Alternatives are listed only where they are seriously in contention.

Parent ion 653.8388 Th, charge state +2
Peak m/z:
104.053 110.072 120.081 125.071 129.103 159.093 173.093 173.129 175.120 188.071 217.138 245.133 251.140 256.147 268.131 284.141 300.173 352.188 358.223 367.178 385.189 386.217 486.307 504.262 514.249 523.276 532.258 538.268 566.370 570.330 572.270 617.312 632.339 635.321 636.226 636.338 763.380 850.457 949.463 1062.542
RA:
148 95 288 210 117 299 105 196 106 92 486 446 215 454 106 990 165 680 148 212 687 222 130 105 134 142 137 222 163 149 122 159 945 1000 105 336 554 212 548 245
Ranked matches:
1. MLLWMPSTTAR	99%
PTMs: none
Chemical formula: C58H95N15O15S2
Monoisotopic mass: 1305.6573 Da
Error: +4.4 ppm
Species: Saccharomyces cerevisiae
Measured neutral mass: 1305.663 Da
Residues whose order the peaks leave open: M1-L2, P6-A10
Identified fragments:
  104.05 immonium M
  159.09 immonium W
  175.12 y1
  217.14 a2
  245.13 b2
  632.34 y6
  763.38 y7
  949.46 y8
  1062.54 y9

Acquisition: Source organism: Saccharomyces cerevisiae. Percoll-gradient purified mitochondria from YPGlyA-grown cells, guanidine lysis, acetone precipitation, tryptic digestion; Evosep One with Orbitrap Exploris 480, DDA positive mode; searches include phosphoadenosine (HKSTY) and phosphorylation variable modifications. Conditions of this sample: material: mitochondria; method: Orbitrap Exploris 480, DDA positive mode. Digested with trypsin.